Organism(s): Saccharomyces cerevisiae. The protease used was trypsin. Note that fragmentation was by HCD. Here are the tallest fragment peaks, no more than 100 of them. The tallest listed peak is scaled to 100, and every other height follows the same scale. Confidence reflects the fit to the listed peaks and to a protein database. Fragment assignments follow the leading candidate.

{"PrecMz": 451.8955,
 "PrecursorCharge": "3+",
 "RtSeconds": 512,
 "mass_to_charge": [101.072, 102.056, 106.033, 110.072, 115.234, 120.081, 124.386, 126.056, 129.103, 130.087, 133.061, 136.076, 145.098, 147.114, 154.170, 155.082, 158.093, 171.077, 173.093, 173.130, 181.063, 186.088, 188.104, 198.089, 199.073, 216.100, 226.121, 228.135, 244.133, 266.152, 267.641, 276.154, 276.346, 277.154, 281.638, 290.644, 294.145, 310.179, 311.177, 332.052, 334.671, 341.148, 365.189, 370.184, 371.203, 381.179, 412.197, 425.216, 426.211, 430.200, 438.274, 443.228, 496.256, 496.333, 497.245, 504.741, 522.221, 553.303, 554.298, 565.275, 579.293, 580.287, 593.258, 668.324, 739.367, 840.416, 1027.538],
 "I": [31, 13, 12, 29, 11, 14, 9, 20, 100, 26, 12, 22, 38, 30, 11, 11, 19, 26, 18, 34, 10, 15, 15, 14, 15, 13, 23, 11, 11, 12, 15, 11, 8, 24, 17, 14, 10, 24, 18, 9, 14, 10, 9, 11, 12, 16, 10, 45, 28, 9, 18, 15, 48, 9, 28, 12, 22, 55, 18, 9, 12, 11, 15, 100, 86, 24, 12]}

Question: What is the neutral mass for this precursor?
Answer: It is 1352.665 Da, since (m/z − 1.00728) × 3 gives that value.

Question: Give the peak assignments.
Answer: [(101.07, "a1"), (129.10, "y1-H2O"), (130.09, "y1-NH3"), (136.08, "Imm-Y"), (145.10, "internal AT-CO"), (147.11, "y1"), (155.08, "internal AT-H2O"), (158.09, "internal NA-CO"), (173.09, "internal AT"), (186.09, "internal NA"), (188.10, "a2"), (198.09, "b2-H2O"), (199.07, "b2-NH3"), (216.10, "b2"), (228.14, "internal LN"), (244.13, "internal DK"), (277.15, "y4(2+)"), (310.18, "y2"), (311.18, "b3-H2O"), (334.67, "y5(2+)"), (370.18, "y6(2+)"), (412.20, "y7-NH3(2+)"), (425.22, "b4-H2O"), (430.20, "internal AN[Deamidated]DK"), (438.27, "y3"), (443.23, "b4"), (496.26, "b5-H2O"), (497.25, "b5-NH3"), (504.74, "y9-NH3(2+)"), (522.22, "internal N[Deamidated]DKY"), (553.30, "y4"), (668.32, "y5"), (739.37, "y6"), (840.42, "y7")]

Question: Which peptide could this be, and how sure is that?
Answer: QSLNATAN[Deamidated]DKYK (almost certain, 99%)

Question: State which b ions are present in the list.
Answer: b2 and b4.

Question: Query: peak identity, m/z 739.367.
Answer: Assignment for m/z 739.367: y6, i.e. the last 6 residues (ANDKYK), charge 1+.